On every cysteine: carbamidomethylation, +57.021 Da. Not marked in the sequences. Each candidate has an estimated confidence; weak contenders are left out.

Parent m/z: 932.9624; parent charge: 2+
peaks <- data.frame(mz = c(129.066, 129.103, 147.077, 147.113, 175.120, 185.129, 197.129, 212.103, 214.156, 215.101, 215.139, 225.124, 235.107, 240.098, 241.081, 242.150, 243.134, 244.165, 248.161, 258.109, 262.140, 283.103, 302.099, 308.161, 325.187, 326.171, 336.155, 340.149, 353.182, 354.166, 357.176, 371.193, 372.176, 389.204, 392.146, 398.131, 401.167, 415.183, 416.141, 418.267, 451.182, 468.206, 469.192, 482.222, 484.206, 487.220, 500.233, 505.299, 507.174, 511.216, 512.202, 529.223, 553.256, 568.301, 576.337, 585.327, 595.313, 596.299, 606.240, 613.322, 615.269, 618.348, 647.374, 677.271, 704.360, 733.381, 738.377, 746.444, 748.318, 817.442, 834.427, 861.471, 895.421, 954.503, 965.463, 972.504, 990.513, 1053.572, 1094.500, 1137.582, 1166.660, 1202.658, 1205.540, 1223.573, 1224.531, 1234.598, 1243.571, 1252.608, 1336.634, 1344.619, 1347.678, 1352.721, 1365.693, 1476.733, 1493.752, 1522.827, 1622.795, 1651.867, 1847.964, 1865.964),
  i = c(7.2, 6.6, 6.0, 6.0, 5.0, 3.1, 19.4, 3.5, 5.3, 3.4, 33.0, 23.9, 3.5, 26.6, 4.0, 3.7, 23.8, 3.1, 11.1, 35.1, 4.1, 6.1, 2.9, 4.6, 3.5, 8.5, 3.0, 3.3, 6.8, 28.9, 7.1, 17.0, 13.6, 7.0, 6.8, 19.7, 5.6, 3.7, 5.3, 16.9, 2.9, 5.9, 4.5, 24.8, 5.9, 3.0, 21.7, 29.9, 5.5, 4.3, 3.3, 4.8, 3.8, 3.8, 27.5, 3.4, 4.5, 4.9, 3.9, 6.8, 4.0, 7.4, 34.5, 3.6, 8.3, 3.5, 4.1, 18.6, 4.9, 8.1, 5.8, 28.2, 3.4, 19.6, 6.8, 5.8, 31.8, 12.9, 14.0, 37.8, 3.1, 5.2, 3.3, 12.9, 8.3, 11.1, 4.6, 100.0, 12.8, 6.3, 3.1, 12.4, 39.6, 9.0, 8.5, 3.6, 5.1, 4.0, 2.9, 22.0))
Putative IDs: {"ELEQIDFEDVAASGLTK": "99%"}
Modified residues: none
Mass error: +0.0 ppm
Protein match: Small ribosomal subunit protein uS2 (rpsB, A0ABY3Z2H7)
Protein positions: 116-132
Taxon: Streptomyces rimosus
Stretches of unproven order: E1-L2, G14-L15
Marked peaks: y1-H2O+ = 129.103, y1+ = 147.113, QI-CO internal = 214.156, DV internal = 215.101, a2+ = 215.139, b2-H2O+ = 225.124, EQ-H2O internal = 240.098, QI internal = 242.150, b2+ = 243.134, y2+ = 248.161, EQ internal = 258.109, LEQ-H2O internal = 353.182, b3-H2O+ = 354.166, QID internal = 357.176, LEQ internal = 371.193, b3+ = 372.176, DFE internal = 392.146, EDVA internal = 415.183, y4+ = 418.267, b4-H2O+ = 482.222, b4+ = 500.233, y5+ = 505.299, DFED internal = 507.174, y6+ = 576.337, a5+ = 585.327, b5-H2O+ = 595.313, b5-NH3+ = 596.299, b5+ = 613.322, y7+ = 647.374, y14-H2O++ = 738.377, y8+ = 746.444, y9+ = 861.471, y10-H2O+ = 972.504, y10+ = 990.513, y11+ = 1137.582, y12-H2O+ = 1234.598, y12+ = 1252.608, y13-H2O+ = 1347.678, y13+ = 1365.693, y14-NH3+ = 1476.733, y14+ = 1493.752, y15+ = 1622.795

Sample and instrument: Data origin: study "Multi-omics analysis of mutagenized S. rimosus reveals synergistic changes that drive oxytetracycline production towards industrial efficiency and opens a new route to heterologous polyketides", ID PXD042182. organism=Streptomyces rimosus subsp. rimosus. Conditions of this sample: material: cells. Cleaved with trypsin. MS used: Q Exactive HF. Fragment peaks have been charge-reduced to 1+ wherever their charge could be determined.